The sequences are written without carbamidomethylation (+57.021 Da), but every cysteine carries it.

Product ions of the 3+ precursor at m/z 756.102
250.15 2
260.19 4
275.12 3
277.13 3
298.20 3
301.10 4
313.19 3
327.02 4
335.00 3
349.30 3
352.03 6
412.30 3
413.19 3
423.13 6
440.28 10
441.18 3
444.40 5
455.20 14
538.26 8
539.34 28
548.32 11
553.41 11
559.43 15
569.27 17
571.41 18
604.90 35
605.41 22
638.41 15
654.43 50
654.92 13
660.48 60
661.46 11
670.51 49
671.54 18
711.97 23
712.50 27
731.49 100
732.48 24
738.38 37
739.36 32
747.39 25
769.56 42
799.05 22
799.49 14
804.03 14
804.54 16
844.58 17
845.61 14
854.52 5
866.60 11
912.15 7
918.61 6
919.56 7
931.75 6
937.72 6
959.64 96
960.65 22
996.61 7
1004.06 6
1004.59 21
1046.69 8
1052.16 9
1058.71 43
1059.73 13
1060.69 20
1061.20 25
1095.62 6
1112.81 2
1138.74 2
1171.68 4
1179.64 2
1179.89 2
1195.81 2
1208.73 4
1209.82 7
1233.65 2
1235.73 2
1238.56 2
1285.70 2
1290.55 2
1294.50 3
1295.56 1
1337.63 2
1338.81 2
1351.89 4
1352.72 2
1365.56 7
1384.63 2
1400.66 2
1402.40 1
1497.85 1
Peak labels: y2 +IK (260.19), y4 +AL (444.40), y5 +D (559.43), y6 +T (660.48), y7 +A (731.49), y8 +I (844.58), y9 +D (959.64), y10 +V (1058.71), y11 +L (1171.68), y14 +PDN (1497.85), y15(2+) +V (799.05), b5 (571.41), b6 +V (670.51), b7 +V (769.56), b8 +P (866.60), b10 +DN (1095.62), b10(2+) (548.32), b11 +L (1208.73), b11(2+) (604.90), b12(2+) +V (654.43), b13(2+) +D (711.97), b15(2+) +IA (804.03), b16(2+) +T (854.52), b17(2+) +D (912.15), b19(2+) +AL (1004.06), b20(2+) +I (1060.69), b5-18 (553.41), b10-18(2+) (539.34), y6 13C (661.46), b6 13C (671.54), y7 13C (732.48), y9 13C (960.65), y10 13C (1059.73)
Peptide call: VKIETVVPDNLVDIATDALIK, 99%
Modifications: none | Share of listed intensity explained: 64% | Cleavages seen: 14 of 20 | From protein: Transcriptional regulator (BAE27_08970, A0A1E7YMD5) | Location: 59-79 | Observed mass: 2265.284 Da

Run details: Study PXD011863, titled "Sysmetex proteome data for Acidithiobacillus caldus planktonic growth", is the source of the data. The biological material was derived from Acidithiobacillus caldus. Experimental condition: material: planktonic cells. The protease used was trypsin. Measured on LTQ Orbitrap Elite. Low-resolution MS/MS; allow 0.5 m/z on fragment masses.